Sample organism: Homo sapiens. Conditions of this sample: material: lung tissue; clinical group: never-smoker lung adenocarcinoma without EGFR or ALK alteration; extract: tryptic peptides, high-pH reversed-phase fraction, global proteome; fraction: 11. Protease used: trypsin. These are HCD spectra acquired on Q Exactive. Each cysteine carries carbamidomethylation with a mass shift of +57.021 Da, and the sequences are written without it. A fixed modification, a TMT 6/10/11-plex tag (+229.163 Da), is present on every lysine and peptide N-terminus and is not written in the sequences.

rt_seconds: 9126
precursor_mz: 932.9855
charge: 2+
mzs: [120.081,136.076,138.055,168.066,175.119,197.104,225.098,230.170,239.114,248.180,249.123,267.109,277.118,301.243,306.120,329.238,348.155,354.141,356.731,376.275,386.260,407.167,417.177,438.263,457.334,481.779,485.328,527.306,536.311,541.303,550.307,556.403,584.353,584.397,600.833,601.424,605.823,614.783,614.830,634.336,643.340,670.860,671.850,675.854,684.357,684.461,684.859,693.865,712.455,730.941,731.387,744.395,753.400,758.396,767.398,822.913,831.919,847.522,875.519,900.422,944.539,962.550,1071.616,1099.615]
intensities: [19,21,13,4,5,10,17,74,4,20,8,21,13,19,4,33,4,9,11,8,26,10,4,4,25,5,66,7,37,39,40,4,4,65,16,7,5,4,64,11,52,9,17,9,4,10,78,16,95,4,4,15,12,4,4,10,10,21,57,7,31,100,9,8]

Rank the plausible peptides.
VGVVQYSHEGTFEAI (0.99)

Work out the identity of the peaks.
329.238 = b1 +V, 386.260 = b2 +G, 485.328 = b3 +V, 584.397 = b4 +V, 712.455 = b5 +Q, 875.519 = b6 +Y, 962.550 = b7 +S, 1099.615 = b8 +H, 550.307 = b8^2, 614.830 = b9^2 +E, 643.340 = b10^2 +G, 693.865 = b11^2 +T, 767.398 = b12^2 +F, 831.919 = b13^2 +E, 944.539 = b7-18, 541.303 = b8-18^2, 605.823 = b9-18^2, 634.336 = b10-18^2, 684.859 = b11-18^2, 758.396 = b12-18^2, 822.913 = b13-18^2, 301.243 = a1, 457.334 = a3, 556.403 = a4, 684.461 = a5, 847.522 = a6, 1071.616 = a8, 197.104 = int(SH-28), 225.098 = int(SH), 239.114 = int(HE-28), 249.123 = int(TF), 267.109 = int(HE), 277.118 = int(FE), 348.155 = int(FEA), 354.141 = int(SHE), 120.081 = F immonium, 136.076 = Y immonium, 230.170 = tag ion

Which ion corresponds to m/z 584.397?
The signal at m/z 584.397 is annotated b4: the first 4 residues (VGVV), charge 1+.

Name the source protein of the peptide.
Collagen alpha-2(VI) chain (COL6A2, P12110), residues 660 to 674.

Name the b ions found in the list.
b1, b2, b3, b4, b5, b6, b7, b8, b9, b10, b11, b12 and b13.